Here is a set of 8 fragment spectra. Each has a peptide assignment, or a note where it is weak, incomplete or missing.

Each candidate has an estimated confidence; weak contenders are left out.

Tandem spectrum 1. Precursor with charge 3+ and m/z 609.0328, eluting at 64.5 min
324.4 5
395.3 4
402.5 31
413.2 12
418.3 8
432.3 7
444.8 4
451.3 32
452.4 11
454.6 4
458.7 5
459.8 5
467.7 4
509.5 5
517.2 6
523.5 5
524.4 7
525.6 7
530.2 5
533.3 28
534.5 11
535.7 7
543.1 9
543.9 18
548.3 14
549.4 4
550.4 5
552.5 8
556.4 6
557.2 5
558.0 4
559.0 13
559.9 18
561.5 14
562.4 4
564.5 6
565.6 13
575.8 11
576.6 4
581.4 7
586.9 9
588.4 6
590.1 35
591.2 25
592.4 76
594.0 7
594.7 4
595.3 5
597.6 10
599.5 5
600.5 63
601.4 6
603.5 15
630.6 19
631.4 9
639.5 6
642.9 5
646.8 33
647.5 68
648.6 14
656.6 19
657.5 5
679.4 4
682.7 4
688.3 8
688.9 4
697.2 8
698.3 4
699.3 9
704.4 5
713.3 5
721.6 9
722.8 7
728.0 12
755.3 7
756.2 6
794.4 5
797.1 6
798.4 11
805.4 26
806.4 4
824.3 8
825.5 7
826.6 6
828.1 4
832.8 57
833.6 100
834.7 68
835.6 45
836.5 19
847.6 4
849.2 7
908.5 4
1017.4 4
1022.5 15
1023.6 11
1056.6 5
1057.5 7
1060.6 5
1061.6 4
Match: (tmtpro)-LDNFIN(deam)RPVK(tmtpro) - 0.75; else (tmtpro)-LDN(deam)FINRPVK(tmtpro) - 0.20
The doubt is over which residue is modified.
Source protein: Bifunctional ligase/repressor BirA (birA, P06709) | Organism: Escherichia coli
What each peak is, taking the likeliest candidate: 451.3 = y1 | 550.4 = y2 | 647.5 = y3 | 402.5 = y4++ | 459.8 = y5++ | 646.8 = y8++ | 704.4 = y9++ | 418.3 = b1 | 533.3 = b2 | 794.4 = b4 | 1022.5 = b6 | 688.3 = b9++ | 590.1 = y7++ or b7++ | 452.4 = y1 M+1 | 534.5 = b2 M+1 | 648.6 = y3 M+1 | 1023.6 = b6 M+1

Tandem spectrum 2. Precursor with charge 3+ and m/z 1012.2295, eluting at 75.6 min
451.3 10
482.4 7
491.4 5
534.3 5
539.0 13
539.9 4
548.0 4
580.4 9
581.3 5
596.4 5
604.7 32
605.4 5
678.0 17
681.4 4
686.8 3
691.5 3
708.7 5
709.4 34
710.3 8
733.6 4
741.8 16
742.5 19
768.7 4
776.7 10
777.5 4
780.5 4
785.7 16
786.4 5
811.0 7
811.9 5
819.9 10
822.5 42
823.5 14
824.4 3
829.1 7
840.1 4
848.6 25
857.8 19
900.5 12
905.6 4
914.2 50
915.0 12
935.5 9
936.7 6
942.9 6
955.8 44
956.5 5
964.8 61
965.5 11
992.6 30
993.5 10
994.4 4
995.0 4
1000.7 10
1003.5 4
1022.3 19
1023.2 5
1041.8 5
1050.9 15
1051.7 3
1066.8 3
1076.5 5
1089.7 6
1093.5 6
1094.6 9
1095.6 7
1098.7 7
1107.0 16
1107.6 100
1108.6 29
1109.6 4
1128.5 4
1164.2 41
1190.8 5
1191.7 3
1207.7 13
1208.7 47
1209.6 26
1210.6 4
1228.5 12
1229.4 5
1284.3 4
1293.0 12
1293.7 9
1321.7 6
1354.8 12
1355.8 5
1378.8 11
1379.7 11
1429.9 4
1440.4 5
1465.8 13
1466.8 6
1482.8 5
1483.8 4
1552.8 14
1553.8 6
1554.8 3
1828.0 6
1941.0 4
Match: (tmtpro)-GPHLANSILFQSSGLTN(deam)GIIEEK(tmtpro) - 0.99
Source protein: Guanine nucleotide-binding protein-like 3 (GNL3, Q9BVP2) | Organism: Homo sapiens
What each peak is: 451.3 = y1 | 580.4 = y2 | 822.5 = y4 | 935.5 = y5 | 992.6 = y6 | 1107.6 = y7 | 1208.7 = y8 | 1321.7 = y9 | 1378.8 = y10 | 1465.8 = y11 | 1552.8 = y12 | 1828.0 = y14 | 1941.0 = y15 | 596.4 = b3 | 780.5 = b5 | 491.4 = b7++ | 1094.6 = b8 | 548.0 = b8++ | 1207.7 = b9 | 604.7 = b9++ | 1354.8 = b10 | 678.0 = b10++ | 1482.8 = b11 | 741.8 = b11++ | 785.7 = b12++ | 829.1 = b13++ | 857.8 = b14++ | 914.2 = b15++ | 964.8 = b16++ | 1022.3 = b17++ | 1050.9 = b18++ | 1107.0 = b19++ | 1228.5 = b21++ | 1293.0 = b22++ | 819.9 = b13-H2O++ | 848.6 = b14-H2O++ | 955.8 = b16-H2O++ | 709.4 = y3 or b4 | 776.7 = b12-H2O++ or y12++ | 581.3 = y2 M+1 | 823.5 = y4 M+1 | 993.5 = y6 M+1 | 1095.6 = b8 M+1 | 1108.6 = y7 M+1 | 1209.6 = y8 M+1 | 1355.8 = b10 M+1 | 1379.7 = y10 M+1 | 1466.8 = y11 M+1 | 1483.8 = b11 M+1 | 1553.8 = y12 M+1

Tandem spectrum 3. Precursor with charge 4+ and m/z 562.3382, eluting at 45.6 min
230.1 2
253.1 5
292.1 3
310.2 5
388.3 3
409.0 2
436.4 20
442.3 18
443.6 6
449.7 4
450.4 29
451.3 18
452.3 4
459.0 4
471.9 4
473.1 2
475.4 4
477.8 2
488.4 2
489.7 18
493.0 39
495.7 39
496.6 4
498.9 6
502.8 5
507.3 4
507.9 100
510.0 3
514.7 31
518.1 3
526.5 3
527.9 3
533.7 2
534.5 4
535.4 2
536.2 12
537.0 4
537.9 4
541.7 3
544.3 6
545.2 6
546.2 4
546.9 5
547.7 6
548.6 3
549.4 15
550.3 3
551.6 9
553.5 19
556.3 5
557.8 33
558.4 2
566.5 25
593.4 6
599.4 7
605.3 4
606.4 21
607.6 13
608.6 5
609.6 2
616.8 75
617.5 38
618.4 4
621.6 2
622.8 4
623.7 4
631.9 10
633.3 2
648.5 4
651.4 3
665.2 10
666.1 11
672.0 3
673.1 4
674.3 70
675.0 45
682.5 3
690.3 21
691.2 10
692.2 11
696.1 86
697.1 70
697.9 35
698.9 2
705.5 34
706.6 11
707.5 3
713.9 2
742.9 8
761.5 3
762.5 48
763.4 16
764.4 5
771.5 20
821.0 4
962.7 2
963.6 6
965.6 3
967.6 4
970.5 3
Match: (tmtpro)-IMATPEQVGK(tmtpro)MK(tmtpro) with an M+1 precursor - 0.45; else anything else - 0.55
What each peak is: 507.9 = y3++ | 566.5 = y10+++ | 549.4 = b2 | 616.8 = b9++ | 557.8 = prec-H2O++++ | 550.3 = b2 M+1

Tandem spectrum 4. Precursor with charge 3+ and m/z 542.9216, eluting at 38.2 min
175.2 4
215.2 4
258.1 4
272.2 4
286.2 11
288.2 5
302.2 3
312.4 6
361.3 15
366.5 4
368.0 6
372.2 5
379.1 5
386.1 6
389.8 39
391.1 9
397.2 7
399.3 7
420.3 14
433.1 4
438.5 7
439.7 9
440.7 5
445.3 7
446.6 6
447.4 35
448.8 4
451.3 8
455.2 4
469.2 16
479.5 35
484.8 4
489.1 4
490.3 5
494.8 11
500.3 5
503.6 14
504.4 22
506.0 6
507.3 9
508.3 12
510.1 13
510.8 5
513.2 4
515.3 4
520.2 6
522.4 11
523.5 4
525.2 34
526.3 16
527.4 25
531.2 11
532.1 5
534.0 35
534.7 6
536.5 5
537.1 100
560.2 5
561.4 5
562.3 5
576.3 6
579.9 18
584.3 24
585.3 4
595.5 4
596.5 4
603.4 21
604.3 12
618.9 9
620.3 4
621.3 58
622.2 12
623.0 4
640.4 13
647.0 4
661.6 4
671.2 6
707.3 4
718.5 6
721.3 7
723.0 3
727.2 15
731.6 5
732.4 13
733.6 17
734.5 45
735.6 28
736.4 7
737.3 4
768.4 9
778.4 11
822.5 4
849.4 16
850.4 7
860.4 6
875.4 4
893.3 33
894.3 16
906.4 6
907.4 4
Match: (tmtpro)-DSNIN(deam)GHDYMR - 0.99
Source protein: Kinase D-interacting substrate of 220 kDa (KIDINS220, Q9ULH0) | Organism: Homo sapiens
What each peak is: 175.2 = y1 | 469.2 = y3 | 584.3 = y4 | 721.3 = y5 | 361.3 = y5++ | 778.4 = y6 | 389.8 = y6++ | 893.3 = y7 | 447.4 = y7++ | 503.6 = y8++ | 420.3 = b1 | 507.3 = b2 | 621.3 = b3 | 734.5 = b4 | 849.4 = b5 | 906.4 = b6 | 522.4 = b7++ | 579.9 = b8++ | 451.3 = y3-H2O | 494.8 = y8-H2O++ | 537.1 = prec-H2O+++ | 585.3 = y4 M+1 | 622.2 = b3 M+1 | 735.6 = b4 M+1 | 850.4 = b5 M+1 | 894.3 = y7 M+1 | 907.4 = b6 M+1

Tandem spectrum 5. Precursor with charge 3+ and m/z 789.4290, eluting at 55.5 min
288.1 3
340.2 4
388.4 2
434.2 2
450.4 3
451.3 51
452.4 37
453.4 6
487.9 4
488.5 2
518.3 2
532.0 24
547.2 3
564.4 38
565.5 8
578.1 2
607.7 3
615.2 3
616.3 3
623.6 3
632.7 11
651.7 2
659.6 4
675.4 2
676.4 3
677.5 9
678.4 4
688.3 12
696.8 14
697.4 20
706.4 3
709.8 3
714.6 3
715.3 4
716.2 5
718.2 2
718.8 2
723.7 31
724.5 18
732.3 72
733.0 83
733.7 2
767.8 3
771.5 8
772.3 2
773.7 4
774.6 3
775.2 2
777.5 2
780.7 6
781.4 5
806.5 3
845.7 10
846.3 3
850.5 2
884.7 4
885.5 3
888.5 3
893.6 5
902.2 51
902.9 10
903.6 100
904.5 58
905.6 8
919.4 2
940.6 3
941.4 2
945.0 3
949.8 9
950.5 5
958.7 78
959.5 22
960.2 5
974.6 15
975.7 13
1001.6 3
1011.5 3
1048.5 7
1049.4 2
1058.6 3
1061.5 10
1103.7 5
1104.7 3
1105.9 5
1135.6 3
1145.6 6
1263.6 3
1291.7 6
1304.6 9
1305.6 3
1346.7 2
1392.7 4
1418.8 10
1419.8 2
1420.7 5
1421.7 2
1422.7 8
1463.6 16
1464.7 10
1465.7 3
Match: K(tmtpro)NQDEESQEAPELLK(tmtpro) - 0.95; else (tmtpro)-KNQDEESQEAPELLK(tmtpro) - 0.05
The doubt is over which residue is modified.
Source protein: ATP-binding cassette sub-family F member 1 (ABCF1, Q8NE71) | Organism: Homo sapiens
What each peak is, taking the likeliest candidate: 451.3 = y1 | 564.4 = y2 | 677.5 = y3 | 806.5 = y4 | 903.6 = y5 | 974.6 = y6 | 1103.7 = y7 | 616.3 = y8++ | 675.4 = b3 | 919.4 = b5 | 1048.5 = b6 | 1135.6 = b7 | 1263.6 = b8 | 632.7 = b8++ | 1392.7 = b9 | 696.8 = b9++ | 1463.6 = b10 | 732.3 = b10++ | 845.7 = b12++ | 902.2 = b13++ | 958.7 = b14++ | 434.2 = y1-NH3 | 688.3 = b9-NH3++ or b9-H2O++ | 949.8 = b14-H2O++ or b14-NH3++ | 565.5 = y2 M+1 | 678.4 = y3 M+1 | 904.5 = y5 M+1 | 1049.4 = b6 M+1 | 1104.7 = y7 M+1 | 1464.7 = b10 M+1

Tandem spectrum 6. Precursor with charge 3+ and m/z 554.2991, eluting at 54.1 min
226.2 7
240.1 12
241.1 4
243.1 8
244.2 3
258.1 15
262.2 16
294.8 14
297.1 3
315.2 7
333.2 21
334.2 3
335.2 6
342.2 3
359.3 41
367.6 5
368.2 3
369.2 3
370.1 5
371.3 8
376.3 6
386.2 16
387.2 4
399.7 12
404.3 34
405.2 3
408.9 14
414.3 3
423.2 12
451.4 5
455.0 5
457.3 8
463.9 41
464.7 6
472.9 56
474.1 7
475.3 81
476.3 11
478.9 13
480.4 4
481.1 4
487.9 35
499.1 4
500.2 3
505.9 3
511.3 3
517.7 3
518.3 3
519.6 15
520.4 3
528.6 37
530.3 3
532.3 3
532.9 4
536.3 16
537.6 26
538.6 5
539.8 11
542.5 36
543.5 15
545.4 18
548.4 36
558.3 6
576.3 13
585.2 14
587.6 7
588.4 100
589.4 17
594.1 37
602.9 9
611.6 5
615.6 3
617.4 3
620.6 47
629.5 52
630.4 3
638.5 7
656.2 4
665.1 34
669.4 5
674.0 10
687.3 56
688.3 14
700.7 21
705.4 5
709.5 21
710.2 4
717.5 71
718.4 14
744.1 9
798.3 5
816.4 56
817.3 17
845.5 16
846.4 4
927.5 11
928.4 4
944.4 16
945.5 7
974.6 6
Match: (tmtpro)-AVLEQEE(-h2o)TAAASR - 0.70; else (tmtpro)-AVLEQEETAAAS(-h2o)R - 0.10; else anything else - 0.20
The doubt is over which residue is modified.
What each peak is, taking the likeliest candidate: 262.2 = y2 | 333.2 = y3 | 404.3 = y4 | 576.3 = y6 | 687.3 = y7 | 816.4 = y8 | 408.9 = y8++ | 944.4 = y9 | 472.9 = y9++ | 537.6 = y10++ | 376.3 = b1 | 588.4 = b3 | 717.5 = b4 | 845.5 = b5 | 974.6 = b6 | 487.9 = b6++ | 629.5 = b9++ | 665.1 = b10++ | 700.7 = b11++ | 744.1 = b12++ | 315.2 = y3-H2O | 386.2 = y4-H2O | 399.7 = y8-H2O++ | 927.5 = y9-NH3 | 478.9 = b6-H2O++ | 620.6 = b9-H2O++ | 457.3 = y5-H2O or b2-H2O | 475.3 = y5 or b2 | 594.1 = y11++ or b8++ | 548.4 = prec-H2O+++ | 405.2 = y4 M+1 | 589.4 = b3 M+1 | 688.3 = y7 M+1 | 718.4 = b4 M+1 | 817.3 = y8 M+1 | 846.4 = b5 M+1 | 928.4 = y9-NH3 M+1 | 945.5 = y9 M+1

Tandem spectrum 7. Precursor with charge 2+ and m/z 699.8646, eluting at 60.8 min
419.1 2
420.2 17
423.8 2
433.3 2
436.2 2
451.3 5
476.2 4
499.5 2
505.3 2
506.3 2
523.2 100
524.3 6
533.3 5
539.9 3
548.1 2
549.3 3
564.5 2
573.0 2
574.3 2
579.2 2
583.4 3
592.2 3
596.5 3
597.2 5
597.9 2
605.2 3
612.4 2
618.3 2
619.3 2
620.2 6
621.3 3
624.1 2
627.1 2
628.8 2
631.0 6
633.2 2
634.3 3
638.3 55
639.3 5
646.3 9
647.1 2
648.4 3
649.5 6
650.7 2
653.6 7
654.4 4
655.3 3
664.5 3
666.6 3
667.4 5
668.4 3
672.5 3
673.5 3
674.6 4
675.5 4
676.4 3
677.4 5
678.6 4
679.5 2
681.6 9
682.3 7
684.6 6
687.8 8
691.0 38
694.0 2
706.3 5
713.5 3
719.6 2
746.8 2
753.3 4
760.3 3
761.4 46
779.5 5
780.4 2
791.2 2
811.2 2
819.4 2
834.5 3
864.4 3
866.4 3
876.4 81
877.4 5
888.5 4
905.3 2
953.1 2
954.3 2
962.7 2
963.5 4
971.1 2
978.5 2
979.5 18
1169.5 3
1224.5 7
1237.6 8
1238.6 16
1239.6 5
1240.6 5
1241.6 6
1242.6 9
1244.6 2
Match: (tmtpro)-DLIDN(deam)SFNR - 0.99
Source protein: pre-rRNA 2'-O-ribose RNA methyltransferase FTSJ3 (FTSJ3, Q8IY81) | Organism: Homo sapiens
What each peak is: 436.2 = y3 | 523.2 = y4 | 638.3 = y5 | 753.3 = y6 | 866.4 = y7 | 979.5 = y8 | 420.2 = b1 | 533.3 = b2 | 646.3 = b3 | 761.4 = b4 | 876.4 = b5 | 963.5 = b6 | 1224.5 = b8 | 620.2 = y5-H2O | 691.0 = prec-H2O++ | 524.3 = y4 M+1 | 639.3 = y5 M+1 | 877.4 = b5 M+1

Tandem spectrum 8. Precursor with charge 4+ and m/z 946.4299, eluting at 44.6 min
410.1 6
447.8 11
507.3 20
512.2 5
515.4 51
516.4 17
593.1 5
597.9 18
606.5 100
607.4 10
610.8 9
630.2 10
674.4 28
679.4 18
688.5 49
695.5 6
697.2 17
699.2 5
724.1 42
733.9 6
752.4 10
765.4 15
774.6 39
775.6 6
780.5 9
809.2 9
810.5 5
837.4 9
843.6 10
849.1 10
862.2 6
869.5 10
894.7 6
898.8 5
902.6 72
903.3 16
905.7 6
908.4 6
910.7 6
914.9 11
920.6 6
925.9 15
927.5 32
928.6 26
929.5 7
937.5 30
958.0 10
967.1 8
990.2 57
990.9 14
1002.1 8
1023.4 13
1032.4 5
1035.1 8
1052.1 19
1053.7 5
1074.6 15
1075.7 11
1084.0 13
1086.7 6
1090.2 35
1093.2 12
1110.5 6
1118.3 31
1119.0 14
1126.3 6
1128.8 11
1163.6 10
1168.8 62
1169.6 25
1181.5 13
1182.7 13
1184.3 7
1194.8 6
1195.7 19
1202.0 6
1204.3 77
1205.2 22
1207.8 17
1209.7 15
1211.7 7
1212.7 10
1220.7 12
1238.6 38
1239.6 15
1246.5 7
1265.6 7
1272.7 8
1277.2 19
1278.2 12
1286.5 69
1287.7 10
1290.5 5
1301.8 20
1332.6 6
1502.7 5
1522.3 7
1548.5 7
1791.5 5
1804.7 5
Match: (tmtpro)-SDTATGGESAGHATSSQEPSGC(mmts)SDQRPAEDLNIR with an M+1 precursor - 0.80; else (tmtpro)-SDTATGGESAGHATSSQ(deam)EPSGC(mmts)SDQRPAEDLNIR - 0.05; else anything else - 0.15
The extra dalton could be deamidation or an isotope peak.
Source protein: UBX domain-containing protein 4 (UBXN4, Q92575) | Organism: Homo sapiens
What each peak is, taking the likeliest candidate: 515.4 = y4 | 630.2 = y5 | 927.5 = y8 | 1211.7 = y10 | 606.5 = y10++ | 810.5 = y14++ | 902.6 = y16++ | 967.1 = y17++ | 1074.6 = y19++ | 1118.3 = y20++ | 1168.8 = y21++ | 1204.3 = y22++ | 1272.7 = y23++ | 849.1 = y23+++ | 920.6 = y26+++ | 507.3 = b2 | 679.4 = b4 | 780.5 = b5 | 837.4 = b6 | 1023.4 = b8 | 1181.5 = b10 | 1238.6 = b11 | 688.5 = b12++ | 724.1 = b13++ | 774.6 = b14++ | 990.2 = b18++ | 1286.5 = b24++ | 1090.2 = b30+++ | 1163.6 = b10-H2O | 1277.2 = b24-H2O++ | 752.4 = a5 | 516.4 = y4 M+1 | 1239.6 = b11 M+1

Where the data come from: The sample is from Homo sapiens. Sample conditions: strain: neuroblastoma cell line expressing inducible ALK-BirA*; material: cells; extract: streptavidin pull-down of biotinylated proteins. For digestion, trypsin was used. Instrument and fragmentation method: Orbitrap Fusion Lumos, CID. MS2 resolution: low (0.5 m/z tolerance).